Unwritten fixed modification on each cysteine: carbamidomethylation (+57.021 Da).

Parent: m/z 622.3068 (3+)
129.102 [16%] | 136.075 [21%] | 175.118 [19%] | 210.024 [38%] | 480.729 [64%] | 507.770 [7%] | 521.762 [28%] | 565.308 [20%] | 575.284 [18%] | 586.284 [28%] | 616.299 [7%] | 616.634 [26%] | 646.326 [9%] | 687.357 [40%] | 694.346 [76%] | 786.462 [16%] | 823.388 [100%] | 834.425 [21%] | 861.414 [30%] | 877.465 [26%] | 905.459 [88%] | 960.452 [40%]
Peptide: RMTQLGFAHEEGGIYR
How sure: 90%
Chemical formula: C81H125N25O24S | Monoisotopic mass: 1863.9050 Da | Explained intensity: 82% | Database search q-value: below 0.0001
Identified fragments: 136.075 = immonium Y; 175.118 = y1; 480.729 = y8^2; 521.762 = b9^2; 565.308 = y5; 586.284 = b10^2; 616.299 = parent-H2O^3; 616.634 = parent-NH3^3; 687.357 = b6; 694.346 = y6; 823.388 = y7; 834.425 = b7; 877.465 = a8; 905.459 = b8; 960.452 = y8

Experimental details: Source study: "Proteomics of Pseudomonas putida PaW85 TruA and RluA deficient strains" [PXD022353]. The origin of the sample is Pseudomonas putida KT2440. Conditions of this sample: strain: PaW85 (KT2440 isogenic); material: whole cells; genotype: truA deletion; medium: M9 glucose + casamino acids; time: mid-log phase. Proteolysis: trypsin. The experiment used LTQ Orbitrap XL as its mass spectrometer.